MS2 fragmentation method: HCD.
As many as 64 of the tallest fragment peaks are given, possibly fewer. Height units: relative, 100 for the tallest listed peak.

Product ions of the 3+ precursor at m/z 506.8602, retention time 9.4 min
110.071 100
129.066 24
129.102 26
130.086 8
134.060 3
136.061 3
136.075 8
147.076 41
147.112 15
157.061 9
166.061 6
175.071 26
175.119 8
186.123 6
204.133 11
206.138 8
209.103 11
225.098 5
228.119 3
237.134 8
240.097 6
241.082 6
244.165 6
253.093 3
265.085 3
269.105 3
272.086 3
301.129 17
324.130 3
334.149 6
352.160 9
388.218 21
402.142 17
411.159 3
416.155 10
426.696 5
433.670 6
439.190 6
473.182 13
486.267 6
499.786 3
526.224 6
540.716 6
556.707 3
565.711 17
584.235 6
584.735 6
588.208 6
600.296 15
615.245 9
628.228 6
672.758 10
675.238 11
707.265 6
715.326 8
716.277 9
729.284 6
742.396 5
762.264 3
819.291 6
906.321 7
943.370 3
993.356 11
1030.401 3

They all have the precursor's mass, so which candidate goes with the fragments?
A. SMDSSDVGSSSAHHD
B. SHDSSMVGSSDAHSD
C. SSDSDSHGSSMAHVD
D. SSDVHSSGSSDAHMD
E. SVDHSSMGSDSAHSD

D: SSDVHSSGSSDAHMD.

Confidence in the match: highly likely, 90%
Identified fragments: 110.071 (H immonium) | 147.076 (a2) | 157.061 (b2-H2O) | 175.071 (b2) | 209.103 (internal-AH) | 225.098 (internal-HS) | 237.134 (internal-VH) | 265.085 (y2) | 269.105 (internal-HM) | 272.086 (b3-H2O) | 324.130 (internal-DAH) | 352.160 (internal-DVH) | 402.142 (y3) | 411.159 (internal-SDAH) | 439.190 (internal-SDVH) | 473.182 (y4) | 526.224 (b5) | 556.707 (y11-H2O++) | 565.711 (y11++) | 588.208 (y5) | 615.245 (y12++) | 672.758 (y13++) | 675.238 (y6) | 707.265 (y14-H2O++) | 716.277 (y14++) | 762.264 (y7) | 819.291 (y8) | 906.321 (y9) | 993.356 (y10)